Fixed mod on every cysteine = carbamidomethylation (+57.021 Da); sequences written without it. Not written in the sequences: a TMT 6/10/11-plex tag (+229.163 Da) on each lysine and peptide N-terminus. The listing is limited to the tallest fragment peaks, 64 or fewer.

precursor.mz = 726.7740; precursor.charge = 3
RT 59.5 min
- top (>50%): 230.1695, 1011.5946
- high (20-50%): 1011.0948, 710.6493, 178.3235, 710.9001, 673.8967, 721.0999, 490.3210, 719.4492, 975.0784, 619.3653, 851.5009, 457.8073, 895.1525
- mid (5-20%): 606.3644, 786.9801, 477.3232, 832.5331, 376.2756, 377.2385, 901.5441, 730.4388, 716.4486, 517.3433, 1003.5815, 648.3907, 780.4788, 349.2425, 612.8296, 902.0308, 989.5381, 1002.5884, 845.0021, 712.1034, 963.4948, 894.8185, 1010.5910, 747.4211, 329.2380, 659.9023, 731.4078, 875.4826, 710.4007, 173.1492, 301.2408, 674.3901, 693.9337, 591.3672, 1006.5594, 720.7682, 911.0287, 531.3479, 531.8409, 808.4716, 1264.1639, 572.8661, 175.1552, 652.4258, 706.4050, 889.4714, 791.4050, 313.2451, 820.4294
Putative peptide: FLEQQNKLLETK (very strong, 99%)
PTMs: only the fixed ones
Calculated mass: 2177.3028 Da
Explained intensity: 46%
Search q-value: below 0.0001
Order taken from the database: N6-K7
Explained peaks: intact tag = 230.17, b7^2 = 673.90, parent-NH3^3 = 721.10, b2 = 490.32, y4 = 719.45, b3 = 619.37, b10^2 = 851.50, y3 = 606.36, b9^2 = 786.98, y2 = 477.32, y5 = 832.53, y1 = 376.28, b1 = 377.24, y11^2 = 901.54, b8^2 = 730.44, y8^2 = 716.45, y9^2 = 780.48, a1 = 349.24, b11^2 = 902.03, y10^2 = 845.00, b4 = 747.42, b5 = 875.48, a3 = 591.37, parent-H2O^3 = 720.77, y7^2 = 652.43

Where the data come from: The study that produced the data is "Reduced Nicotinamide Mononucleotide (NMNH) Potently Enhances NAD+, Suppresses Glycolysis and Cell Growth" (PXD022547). The sample is from Homo sapiens. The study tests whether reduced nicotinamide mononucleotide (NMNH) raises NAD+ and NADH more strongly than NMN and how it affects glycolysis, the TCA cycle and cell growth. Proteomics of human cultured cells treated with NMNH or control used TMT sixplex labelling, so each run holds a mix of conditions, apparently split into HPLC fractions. Sample details: material: cultured cells. Digest: trypsin. Measured on Orbitrap Fusion Lumos (HCD).